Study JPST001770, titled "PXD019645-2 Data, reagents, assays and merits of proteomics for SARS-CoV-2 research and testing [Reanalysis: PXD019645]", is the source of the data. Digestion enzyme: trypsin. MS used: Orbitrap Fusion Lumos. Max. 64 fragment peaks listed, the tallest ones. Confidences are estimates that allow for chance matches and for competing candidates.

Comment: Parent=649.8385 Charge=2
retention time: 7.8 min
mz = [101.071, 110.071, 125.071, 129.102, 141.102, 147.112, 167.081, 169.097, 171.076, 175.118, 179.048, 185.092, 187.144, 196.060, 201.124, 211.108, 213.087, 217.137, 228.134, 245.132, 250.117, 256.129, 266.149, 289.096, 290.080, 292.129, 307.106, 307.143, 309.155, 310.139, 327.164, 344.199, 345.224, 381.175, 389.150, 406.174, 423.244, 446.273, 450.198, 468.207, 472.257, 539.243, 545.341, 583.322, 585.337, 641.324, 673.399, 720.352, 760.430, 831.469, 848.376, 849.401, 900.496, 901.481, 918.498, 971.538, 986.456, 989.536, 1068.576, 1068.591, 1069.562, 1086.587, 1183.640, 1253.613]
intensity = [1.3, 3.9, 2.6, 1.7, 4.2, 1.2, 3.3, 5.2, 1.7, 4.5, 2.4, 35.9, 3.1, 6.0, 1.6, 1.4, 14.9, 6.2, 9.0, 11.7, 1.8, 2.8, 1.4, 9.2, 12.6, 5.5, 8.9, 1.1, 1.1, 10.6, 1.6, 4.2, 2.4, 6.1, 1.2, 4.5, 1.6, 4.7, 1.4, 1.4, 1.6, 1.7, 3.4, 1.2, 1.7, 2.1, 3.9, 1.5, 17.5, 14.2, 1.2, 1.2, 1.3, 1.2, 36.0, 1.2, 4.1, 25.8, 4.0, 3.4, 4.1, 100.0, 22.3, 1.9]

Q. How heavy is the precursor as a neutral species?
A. M = (m/z − 1.00728) × 2 = 1297.662 Da.

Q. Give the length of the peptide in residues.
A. Residue count: 13.

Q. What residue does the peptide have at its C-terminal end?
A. The residue is arginine (R).

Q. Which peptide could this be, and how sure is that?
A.
1. DPPASASQVTGIR (prob. 99%)

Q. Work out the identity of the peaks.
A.
1086.587 → y11
918.498 → y9
185.092 → a2
989.536 → y10
1183.640 → y12
760.430 → y7
213.087 → b2
831.469 → y8
310.139 → b3
228.134 → internal-QV
381.175 → b4
292.129 → b3-18
169.097 → internal-PA
446.273 → y4
175.118 → y1
141.102 → internal-PA-28
1069.562 → y11-17
1068.576 → y11-18
673.399 → y6
545.341 → y5
256.129 → internal-PAS
345.224 → y3
641.324 → prec-17^2+
539.243 → b6
327.164 → internal-PASA
201.124 → internal-VT
468.207 → b5
450.198 → b5-18
266.149 → internal-PPA
900.496 → y9-18
101.071 → immonium Q
583.322 → y12-18^2+

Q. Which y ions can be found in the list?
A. y1, y3, y4, y5, y6, y7, y8, y9, y10, y11 and y12.

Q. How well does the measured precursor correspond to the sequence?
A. m/z calculated: 649.8386. Resulting error: -0.1 ppm.

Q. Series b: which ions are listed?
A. b2, b3, b4, b5 and b6.

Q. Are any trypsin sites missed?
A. No missed sites.